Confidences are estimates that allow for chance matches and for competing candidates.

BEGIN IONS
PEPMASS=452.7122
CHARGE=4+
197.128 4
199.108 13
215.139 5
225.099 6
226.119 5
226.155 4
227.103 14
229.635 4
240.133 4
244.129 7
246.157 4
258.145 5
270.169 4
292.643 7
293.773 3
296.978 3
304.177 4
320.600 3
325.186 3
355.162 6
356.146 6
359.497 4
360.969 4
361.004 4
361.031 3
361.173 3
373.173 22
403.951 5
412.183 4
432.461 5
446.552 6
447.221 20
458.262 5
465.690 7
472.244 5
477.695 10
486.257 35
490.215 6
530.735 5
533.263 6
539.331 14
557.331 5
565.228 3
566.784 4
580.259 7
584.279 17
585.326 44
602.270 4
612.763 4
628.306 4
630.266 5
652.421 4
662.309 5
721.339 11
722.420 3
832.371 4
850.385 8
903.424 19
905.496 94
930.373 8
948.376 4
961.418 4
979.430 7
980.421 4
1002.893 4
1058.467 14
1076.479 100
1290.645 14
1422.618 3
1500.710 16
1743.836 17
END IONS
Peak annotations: 226.119 -> b2-H2O, 227.103 -> b2-NH3, 244.129 -> b2, 258.145 -> y2-H2O, 292.643 -> y5^2, 355.162 -> b3-H2O, 356.146 -> b3-NH3, 359.497 -> y9^3, 361.173 -> y6^2, 373.173 -> b3, 447.221 -> y4, 458.262 -> a4, 486.257 -> b4, 490.215 -> y8^2, 557.331 -> a5, 584.279 -> y5, 585.326 -> b5, 630.266 -> int. PEEHH, 721.339 -> y6, 832.371 -> y7-H2O, 850.385 -> y7, 961.418 -> y8-H2O, 979.430 -> y8, 1058.467 -> y9-H2O, 1076.479 -> y9, 1500.710 -> y13-CH4SO
Interpretation: DKEIVM[+15.9949]PEEHHGNEK
Reliability: 0.99
Formula: C75H118N22O28S
Bonds covered: 10 of 14
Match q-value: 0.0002
Protein match: ARF guanine-nucleotide exchange factor 2 (GEA2, P39993)
Organism: Saccharomyces cerevisiae
Residues the ladder does not order: D1-K2, G12-K15

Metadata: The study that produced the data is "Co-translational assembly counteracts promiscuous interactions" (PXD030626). The sample under study is from Saccharomyces cerevisiae. Conditions of this sample: material: affinity pull-down eluate. Digestion: trypsin. The mass spectrometer used for acquisition was Orbitrap Fusion Lumos. Multiply charged fragments may be listed at their singly charged m/z, since the data were charge-deconvoluted.